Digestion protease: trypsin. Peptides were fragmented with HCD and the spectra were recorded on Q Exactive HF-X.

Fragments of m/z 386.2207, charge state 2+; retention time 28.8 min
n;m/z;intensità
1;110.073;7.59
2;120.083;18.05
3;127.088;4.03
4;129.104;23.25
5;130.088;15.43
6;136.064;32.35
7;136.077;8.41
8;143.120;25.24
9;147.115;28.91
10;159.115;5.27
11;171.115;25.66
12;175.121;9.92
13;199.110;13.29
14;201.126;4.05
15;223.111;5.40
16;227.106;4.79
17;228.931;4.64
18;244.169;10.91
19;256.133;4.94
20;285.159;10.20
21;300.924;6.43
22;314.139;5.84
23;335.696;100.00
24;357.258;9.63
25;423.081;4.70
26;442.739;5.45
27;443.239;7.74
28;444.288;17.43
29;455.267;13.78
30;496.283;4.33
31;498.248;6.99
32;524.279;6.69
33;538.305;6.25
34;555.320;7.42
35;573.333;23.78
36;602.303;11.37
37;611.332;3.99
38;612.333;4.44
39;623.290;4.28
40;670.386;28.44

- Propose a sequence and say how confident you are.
  TPESPIK (prob. 0.99)

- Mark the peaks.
  y1+ +K at 147.115, y3+ +PI at 357.258, y4+ +S at 444.288, y5+ +E at 573.333, y6+ +P at 670.386, y6++ at 335.696, b2+ +TP at 199.110, y1-H2O+ at 129.104, y1-NH3+ at 130.088, y5-H2O+ at 555.320, a2+ at 171.115, PE internal at 227.106, PES internal at 314.139, PESPI internal at 524.279

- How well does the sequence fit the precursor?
  Computed m/z 386.2160, giving +12.2 ppm error.

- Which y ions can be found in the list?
  y1, y3, y4, y5 and y6.

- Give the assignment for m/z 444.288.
  The peak at m/z 444.288 belongs to y4+, i.e. the last 4 residues (SPIK), charge 1+.

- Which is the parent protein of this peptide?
  DUF975 family protein (KII88_04735, A0AB35FZJ1, Leuconostoc gelidum), residues 119 to 125 (not unique: other genes encoding it, 2).